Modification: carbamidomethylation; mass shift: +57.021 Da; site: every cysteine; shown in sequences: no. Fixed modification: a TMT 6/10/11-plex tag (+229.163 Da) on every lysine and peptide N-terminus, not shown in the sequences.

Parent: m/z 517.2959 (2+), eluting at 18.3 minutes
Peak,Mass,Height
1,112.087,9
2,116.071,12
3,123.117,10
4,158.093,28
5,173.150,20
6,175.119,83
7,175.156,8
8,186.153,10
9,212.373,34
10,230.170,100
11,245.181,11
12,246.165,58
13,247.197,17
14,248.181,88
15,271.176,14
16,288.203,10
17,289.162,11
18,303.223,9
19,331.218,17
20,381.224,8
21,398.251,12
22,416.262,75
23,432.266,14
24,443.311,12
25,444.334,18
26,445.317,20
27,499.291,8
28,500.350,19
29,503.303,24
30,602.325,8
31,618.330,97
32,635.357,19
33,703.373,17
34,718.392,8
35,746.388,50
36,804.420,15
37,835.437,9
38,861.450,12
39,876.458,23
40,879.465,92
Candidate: TTADQIR
Confidence: near certain
Next best: none
Modifications: only the fixed ones
Formula: C40[13C]4H77N12[15N]O15
Calculated mass: 1032.5767 Da
Error: +0.6 ppm
Explained intensity: 52%
Bonds covered: 6 of 6
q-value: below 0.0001
Measured neutral mass: 1032.577 Da
Peaks accounted for:
175.12,y1
288.20,y2
416.26,y3
602.33,y5
703.37,y6
331.22,b1
432.27,b2
503.30,b3
618.33,b4
746.39,b5
158.09,y1-17
271.18,y2-17
398.25,y3-18
303.22,a1
718.39,a5
112.09,imm(R-17)
230.17,whole tag

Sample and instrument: Organism: Synechococcus elongatus PCC 7942 = FACHB-805. The sample: strain: PCC 7942; method: TMT labelling, nanoLC-MS/MS Q Exactive HF-X, HCD DDA; mixed conditions: uninduced, 2 h induced, 4 h induced degron system (3 replicates each). Digest: trypsin.